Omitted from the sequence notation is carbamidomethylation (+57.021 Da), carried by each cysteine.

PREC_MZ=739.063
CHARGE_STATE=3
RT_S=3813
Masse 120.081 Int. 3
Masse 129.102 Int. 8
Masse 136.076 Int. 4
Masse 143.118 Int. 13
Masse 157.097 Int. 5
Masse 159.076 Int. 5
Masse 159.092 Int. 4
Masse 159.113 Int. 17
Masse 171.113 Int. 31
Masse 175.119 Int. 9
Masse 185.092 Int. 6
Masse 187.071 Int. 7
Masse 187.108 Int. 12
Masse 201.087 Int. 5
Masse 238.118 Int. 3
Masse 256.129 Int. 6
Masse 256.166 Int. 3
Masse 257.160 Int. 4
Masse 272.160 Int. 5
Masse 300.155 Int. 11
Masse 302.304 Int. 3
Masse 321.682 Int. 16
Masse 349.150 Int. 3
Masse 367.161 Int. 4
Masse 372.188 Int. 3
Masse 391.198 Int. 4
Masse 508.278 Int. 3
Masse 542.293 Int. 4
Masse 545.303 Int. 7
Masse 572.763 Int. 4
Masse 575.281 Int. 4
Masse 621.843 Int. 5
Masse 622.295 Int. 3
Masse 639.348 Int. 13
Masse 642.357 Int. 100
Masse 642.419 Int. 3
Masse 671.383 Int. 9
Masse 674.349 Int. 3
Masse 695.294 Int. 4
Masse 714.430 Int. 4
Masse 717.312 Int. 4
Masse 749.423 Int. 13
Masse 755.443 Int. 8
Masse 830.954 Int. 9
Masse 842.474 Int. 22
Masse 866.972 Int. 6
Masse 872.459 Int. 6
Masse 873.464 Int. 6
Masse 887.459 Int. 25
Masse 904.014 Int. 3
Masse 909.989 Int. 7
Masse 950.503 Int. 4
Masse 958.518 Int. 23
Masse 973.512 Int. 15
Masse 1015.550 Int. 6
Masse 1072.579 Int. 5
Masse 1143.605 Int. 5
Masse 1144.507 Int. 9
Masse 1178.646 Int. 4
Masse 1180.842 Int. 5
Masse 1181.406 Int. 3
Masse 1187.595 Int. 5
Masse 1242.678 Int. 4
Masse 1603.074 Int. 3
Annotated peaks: 175.12 = y1 +R | 887.46 = y8 | 1015.55 = y9 +K | 508.28 = y9++ | 1143.61 = y10 +Q | 1242.68 = y11 +V | 621.84 = y11++ | 671.38 = y12++ +V | 749.42 = y14++ +GV | 830.95 = y15++ +Y | 909.99 = y17++ +SA | 958.52 = y18++ +P | 639.35 = y18+++ | 171.11 = b2 +VA | 300.16 = b3 +E | 143.12 = a2 | 272.16 = a3 | 238.12 = int PSA-H2O | 256.13 = int PSA | 256.17 = int GVV | 391.20 = int AYGV | 575.28 = int PSAYGV | 136.08 = Y immonium
Putative IDs:
1. VAEPSAYGVVVQKPNSSVIDR (secure)
Mods: none
Chemical formula: C97H159N27O32
Theoretical neutral mass: 2214.1644 Da
Cleavages seen: 11 of 20
Source protein: mannose-1-phosphate guanylyltransferase (A0A0F7SRK3)
Protein's organism: Phaffia rhodozyma
Precursor neutral mass: 2214.167 Da
Residues the ladder does not order: V1-A2, S5-A6, G8-V9, P14-D20

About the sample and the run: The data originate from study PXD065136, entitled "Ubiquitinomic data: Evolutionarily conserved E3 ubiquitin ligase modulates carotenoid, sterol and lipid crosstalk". Derived from Phaffia rhodozyma. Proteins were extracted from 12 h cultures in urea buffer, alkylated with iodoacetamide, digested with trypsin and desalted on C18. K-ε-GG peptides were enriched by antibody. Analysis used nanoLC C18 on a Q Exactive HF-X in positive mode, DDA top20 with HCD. Sample conditions: strain: CBS 6938; material: cells; time: 12 h culture; extract: K-ε-GG ubiquitin remnant peptide enrichment. Proteins were subjected to digestion with trypsin. The instrument in this experiment was Q Exactive HF-X; ions were fragmented by HCD.